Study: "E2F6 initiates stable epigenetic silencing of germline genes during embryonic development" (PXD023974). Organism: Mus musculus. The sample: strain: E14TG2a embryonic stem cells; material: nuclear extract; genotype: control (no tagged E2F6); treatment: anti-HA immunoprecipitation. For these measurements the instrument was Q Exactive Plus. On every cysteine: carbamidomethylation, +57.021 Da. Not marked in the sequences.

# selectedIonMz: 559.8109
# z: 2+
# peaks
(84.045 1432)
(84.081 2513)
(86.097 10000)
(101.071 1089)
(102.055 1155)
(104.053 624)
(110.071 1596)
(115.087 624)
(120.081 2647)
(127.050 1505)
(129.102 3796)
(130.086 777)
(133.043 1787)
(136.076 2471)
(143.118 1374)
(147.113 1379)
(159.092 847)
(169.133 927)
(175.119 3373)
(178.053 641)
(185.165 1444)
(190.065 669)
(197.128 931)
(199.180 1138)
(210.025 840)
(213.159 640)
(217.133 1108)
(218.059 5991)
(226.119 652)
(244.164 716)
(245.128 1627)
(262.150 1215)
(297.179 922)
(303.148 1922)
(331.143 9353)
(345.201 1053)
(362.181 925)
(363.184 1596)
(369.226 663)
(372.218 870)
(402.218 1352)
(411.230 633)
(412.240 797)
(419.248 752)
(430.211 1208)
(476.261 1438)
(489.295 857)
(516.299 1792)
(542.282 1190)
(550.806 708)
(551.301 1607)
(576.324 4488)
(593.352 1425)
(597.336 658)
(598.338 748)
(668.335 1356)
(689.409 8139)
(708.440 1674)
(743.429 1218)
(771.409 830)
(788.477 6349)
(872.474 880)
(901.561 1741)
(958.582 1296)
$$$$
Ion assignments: y1 (175.119) | y3 (489.295) | y4 (576.324) | y5 (689.409) | y6 (788.477) | y7 (901.561) | y8 (958.582) | b2 (218.059) | b3 (331.143) | b4 (430.211) | a1 (133.043) | a2 (190.065) | a3 (303.148) | a4 (402.218) | parent-H2O(2+) (550.806) | parent-NH3(2+) (551.301) | int LV-CO (185.165) | int LV (213.159) | imm K-NH3 (84.081) | imm L/I (86.097) | imm W (159.092)
Leading candidate: CGLVLSWKR - 0.99
Backbone bonds with an ion: 7 of 8 | Source protein: RNA-binding protein 25 (Rbm25, B2RY56) | Protein positions: 110-118 | Organism: Mus musculus | Precursor neutral mass: 1117.607 Da | Order not shown by the fragments: W7-K8